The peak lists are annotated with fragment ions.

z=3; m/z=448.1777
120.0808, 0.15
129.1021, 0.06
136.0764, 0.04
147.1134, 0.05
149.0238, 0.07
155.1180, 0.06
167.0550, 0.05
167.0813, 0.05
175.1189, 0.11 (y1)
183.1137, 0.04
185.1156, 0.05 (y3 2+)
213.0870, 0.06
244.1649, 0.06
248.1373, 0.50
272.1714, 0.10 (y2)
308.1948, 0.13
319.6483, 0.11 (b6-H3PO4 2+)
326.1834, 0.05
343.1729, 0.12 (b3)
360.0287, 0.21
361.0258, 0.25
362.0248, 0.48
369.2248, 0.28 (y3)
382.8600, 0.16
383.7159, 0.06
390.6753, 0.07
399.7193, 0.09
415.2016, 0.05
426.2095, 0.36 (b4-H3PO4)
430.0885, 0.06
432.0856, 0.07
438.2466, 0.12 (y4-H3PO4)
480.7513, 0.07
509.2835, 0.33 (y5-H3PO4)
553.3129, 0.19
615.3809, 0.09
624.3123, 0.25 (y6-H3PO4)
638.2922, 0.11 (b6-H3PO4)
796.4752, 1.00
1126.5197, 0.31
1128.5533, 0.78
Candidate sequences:
1) RADT(ph)PDAS(ph)PPR	confident, 99%
Formula: C48H81N17O24P2 | Theoretical neutral mass: 1341.5116 Da | Protein: BUD13 homolog (A0A913YMD0)

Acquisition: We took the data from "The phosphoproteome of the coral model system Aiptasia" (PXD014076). Source species: Exaiptasia diaphana. Sample conditions: material: whole anemones; extract: TiO2 phosphopeptide enrichment after high pH fractionation. Peptides were generated by digestion with trypsin. Where isotope peaks gave a fragment's charge, it was converted to its singly charged m/z.